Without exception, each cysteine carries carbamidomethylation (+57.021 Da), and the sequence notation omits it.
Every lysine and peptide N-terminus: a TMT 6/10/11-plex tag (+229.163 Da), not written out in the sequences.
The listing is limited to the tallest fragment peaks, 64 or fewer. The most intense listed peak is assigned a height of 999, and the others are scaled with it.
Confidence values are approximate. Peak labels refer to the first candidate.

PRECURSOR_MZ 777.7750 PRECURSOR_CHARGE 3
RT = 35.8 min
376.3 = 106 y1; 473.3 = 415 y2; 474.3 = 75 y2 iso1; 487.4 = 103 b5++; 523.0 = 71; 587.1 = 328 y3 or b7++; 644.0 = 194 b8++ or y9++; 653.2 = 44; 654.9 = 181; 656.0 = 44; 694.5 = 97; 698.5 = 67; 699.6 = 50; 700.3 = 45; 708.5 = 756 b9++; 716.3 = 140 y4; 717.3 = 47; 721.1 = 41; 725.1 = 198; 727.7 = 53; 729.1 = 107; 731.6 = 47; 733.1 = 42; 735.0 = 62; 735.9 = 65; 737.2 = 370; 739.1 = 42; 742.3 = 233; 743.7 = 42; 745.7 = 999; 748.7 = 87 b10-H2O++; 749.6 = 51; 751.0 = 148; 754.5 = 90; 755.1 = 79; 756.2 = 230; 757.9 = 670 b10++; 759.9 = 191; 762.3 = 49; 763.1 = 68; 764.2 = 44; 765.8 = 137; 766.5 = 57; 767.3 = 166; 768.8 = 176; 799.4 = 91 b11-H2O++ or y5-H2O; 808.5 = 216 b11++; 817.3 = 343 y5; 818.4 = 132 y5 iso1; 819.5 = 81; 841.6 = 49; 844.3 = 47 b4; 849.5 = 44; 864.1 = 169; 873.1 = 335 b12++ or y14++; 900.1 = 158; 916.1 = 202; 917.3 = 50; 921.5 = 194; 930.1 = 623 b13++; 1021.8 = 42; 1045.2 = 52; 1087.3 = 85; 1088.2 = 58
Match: KSAVEAQNEVTENPK
Match probability: 99%
Runners-up: none
Mods: only the fixed ones | Elemental formula: C92[13C]12H174N23[15N]3O33 | Calculated monoisotopic mass: 2330.3050 Da | Precursor mass error: -0.8 ppm | Share of listed intensity explained: 45% | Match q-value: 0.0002 | Protein: Leucine-rich repeat flightless-interacting protein 1 (LRRFIP1, Q32MZ4) | Location: 617-631 | Precursor neutral mass: 2330.303 Da | Residues whose order the peaks leave open: K1-V4, A6-E9, E12-N13

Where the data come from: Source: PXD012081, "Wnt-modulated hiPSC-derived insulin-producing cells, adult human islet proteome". Organism(s): Homo sapiens. Sample details: run type: fraction series; material: hiPSC-derived pancreatic endocrine cells and adult pancreatic islets (mixed in TMT pool); extract: basic pH reversed-phase peptide fraction. Proteins were subjected to digestion with trypsin. Mass spectrometer Orbitrap Fusion, fragmentation CID. Fragments were measured at unit resolution, so match them within 0.5 m/z.